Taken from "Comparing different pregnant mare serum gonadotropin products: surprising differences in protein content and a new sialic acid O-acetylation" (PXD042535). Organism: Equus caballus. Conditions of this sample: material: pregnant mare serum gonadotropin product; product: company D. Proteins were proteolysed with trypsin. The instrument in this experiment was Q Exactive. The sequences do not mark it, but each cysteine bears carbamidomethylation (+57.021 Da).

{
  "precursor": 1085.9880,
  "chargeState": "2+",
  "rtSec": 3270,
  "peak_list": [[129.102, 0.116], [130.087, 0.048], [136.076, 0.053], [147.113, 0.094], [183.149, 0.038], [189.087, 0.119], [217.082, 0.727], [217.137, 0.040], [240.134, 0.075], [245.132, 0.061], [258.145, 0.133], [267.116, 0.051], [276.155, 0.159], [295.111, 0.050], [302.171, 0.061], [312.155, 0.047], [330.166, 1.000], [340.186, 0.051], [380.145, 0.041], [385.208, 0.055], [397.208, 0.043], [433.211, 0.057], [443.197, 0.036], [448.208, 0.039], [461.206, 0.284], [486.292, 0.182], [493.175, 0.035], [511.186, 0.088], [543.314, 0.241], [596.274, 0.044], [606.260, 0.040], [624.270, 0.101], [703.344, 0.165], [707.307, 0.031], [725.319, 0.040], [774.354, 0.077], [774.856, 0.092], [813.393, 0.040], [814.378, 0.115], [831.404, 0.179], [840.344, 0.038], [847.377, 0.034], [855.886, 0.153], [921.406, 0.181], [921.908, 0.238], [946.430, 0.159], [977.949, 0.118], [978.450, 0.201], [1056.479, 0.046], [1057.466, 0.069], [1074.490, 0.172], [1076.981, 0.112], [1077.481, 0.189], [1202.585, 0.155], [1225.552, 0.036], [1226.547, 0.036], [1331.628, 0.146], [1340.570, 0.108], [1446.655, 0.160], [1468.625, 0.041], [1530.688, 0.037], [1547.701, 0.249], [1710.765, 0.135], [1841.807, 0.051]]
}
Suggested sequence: SEIMYTDEKQDQCGPLEK, very strong, 99%
Modified residues: only the fixed ones; Formula: C90H143N23O35S2; Share of listed intensity explained: 97%; Bonds covered: 15 of 17; Protein match: Lipocalin/cytosolic fatty-acid binding domain-containing protein (LOC100050100, A0A9L0RPN5); Residues: 171-188; Neutral mass: 2169.961 Da; Residues whose order the peaks leave open: S1-E2, P15-L16
Fragment assignments: b3 = 330.166, b2 = 217.082, b4 = 461.206, y13 = 1547.701, y5 = 543.314, y15++ 13C = 921.908, y16++ 13C = 978.450, precursor-NH3++ = 1077.481, y4 = 486.292, y15++ = 921.406, y7 = 831.404, y9 = 1074.490, y6 = 703.344, y12 = 1446.655, y2 = 276.155, y8 = 946.430, y10 = 1202.585, y14++ = 855.886, y11 = 1331.628, y14 = 1710.765, y2-H2O = 258.145, a2 = 189.087, y16++ = 977.949, y1-H2O = 129.102, y7-NH3 = 814.378, precursor-H2O++ = 1076.981, b11 = 1340.570, b5 = 624.270, y1 = 147.113, y13++ 13C = 774.856, internal-MYTD = 511.186, y13++ = 774.354, y9-NH3 = 1057.466, internal-IM = 245.132, a3 = 302.171, a4 = 433.211, Imm-Y = 136.076, internal-MY-CO = 267.116, internal-PLE = 340.186, y15 = 1841.807, internal-MY = 295.111, y1-NH3 = 130.087, b3-H2O = 312.155, y9-H2O = 1056.479, a5 = 596.274, internal-GPLE = 397.208, b12 = 1468.625, internal-YTD = 380.145, y7-H2O = 813.393, internal-IM-CO = 217.137, b6 = 725.319, b5-H2O = 606.260, b7 = 840.344, y13-NH3 = 1530.688, b4-H2O = 443.197, b10 = 1225.552, b10 13C = 1226.547, y14-NH3++ = 847.377, b6-H2O = 707.307